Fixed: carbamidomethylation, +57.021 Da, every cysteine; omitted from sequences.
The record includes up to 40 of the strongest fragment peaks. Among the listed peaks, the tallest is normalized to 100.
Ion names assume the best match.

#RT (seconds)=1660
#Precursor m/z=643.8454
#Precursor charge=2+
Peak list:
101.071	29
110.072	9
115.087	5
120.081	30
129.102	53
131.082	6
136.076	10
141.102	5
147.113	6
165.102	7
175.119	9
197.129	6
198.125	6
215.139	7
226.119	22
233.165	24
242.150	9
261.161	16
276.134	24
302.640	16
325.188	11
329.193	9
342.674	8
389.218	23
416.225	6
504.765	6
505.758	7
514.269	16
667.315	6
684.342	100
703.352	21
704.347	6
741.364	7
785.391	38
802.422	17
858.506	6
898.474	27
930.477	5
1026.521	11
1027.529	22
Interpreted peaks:
101.071 → Q immonium
120.081 → F immonium
175.119 → y1
197.129 → int LT-H2O
215.139 → int LT
233.165 → a2
242.150 → int QL
261.161 → b2
276.134 → int FQ
329.193 → y3
342.674 → y7++
389.218 → b3
416.225 → y4
504.765 → y10-H2O++
667.315 → y7-NH3
684.342 → y7
785.391 → y8
898.474 → y9
Putative peptide: IFQLTPGNSPGR
Estimated probability: 0.99
Molecular formula: C57H91N17O17
Calculated mass: 1285.6779 Da
Matched intensity: 58%
Bond coverage: 7 of 11
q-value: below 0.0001
Source protein: Expressed conserved protein (EmuJ_000756700, A0A068YCT4)
Species: Echinococcus multilocularis
Precursor neutral mass: 1285.676 Da

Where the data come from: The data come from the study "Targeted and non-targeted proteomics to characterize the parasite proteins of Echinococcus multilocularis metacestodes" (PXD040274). The material is from Echinococcus multilocularis. Sample conditions: material: metacestode vesicle tissue; method: nanoLC C18, Q Exactive, data-dependent label-free. Digest: trypsin. Fragmented by HCD.